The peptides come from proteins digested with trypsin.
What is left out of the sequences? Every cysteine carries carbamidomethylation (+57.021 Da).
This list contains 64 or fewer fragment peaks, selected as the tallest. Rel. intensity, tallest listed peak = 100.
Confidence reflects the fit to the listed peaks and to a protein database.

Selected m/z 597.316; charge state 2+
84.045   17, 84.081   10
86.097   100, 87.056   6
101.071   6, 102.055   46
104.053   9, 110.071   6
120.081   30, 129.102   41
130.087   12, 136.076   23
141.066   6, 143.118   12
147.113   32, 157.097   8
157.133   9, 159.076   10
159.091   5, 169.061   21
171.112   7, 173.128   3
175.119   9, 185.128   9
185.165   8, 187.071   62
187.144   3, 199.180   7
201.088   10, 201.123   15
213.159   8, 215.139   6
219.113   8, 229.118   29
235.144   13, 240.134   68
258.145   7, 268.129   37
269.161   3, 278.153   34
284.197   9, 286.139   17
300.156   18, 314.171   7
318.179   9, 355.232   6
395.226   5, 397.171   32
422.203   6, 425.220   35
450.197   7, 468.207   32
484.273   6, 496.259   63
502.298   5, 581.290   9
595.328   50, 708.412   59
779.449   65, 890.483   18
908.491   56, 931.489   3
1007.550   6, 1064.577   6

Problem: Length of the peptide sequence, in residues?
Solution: The peptide has 11 residues.

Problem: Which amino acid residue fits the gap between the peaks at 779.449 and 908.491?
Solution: The two peaks differ by 129.042; this matches glutamate (E), residue mass 129.043.

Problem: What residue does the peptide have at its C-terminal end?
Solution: Lysine, i.e. K.

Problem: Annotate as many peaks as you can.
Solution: 147.113: y1, 278.153: y2, 425.220: y3, 496.259: y4, 595.328: y5, 708.412: y6, 779.449: y7, 908.491: y8, 1007.550: y9, 1064.577: y10, 187.071: b2, 286.139: b3, 129.102: y1-18, 130.087: y1-17, 890.483: y8-18, 169.061: b2-18, 268.129: b3-18, 397.171: b4-18, 468.207: b5-18, 581.290: b6-18, 102.055: a1, 159.076: a2, 258.145: a3, 143.118: internal VA-28, 157.097: internal GV, 157.133: internal AL-28, 171.112: internal VA, 185.128: internal AL, 185.165: internal LV-28, 201.088: internal EA, 201.123: internal VE-28, 213.159: internal LV, 219.113: internal AF, 229.118: internal VE, 284.197: internal ALV, 300.156: internal VEA, 314.171: internal EAL, 318.179: internal VAF, 355.232: internal ALVA, 84.045: imm E-18, 84.081: imm K-17, 86.097: imm L/I, 104.053: imm M, 120.081: imm F

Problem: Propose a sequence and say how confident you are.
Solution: EGVEALVAFMK
Chance of being right: 99%

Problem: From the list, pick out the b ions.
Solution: b2 and b3.

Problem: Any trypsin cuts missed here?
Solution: Zero.

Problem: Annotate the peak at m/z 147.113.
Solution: Ion: y1. m/z: 147.113. Corresponds to the last residue (K), charge 1+.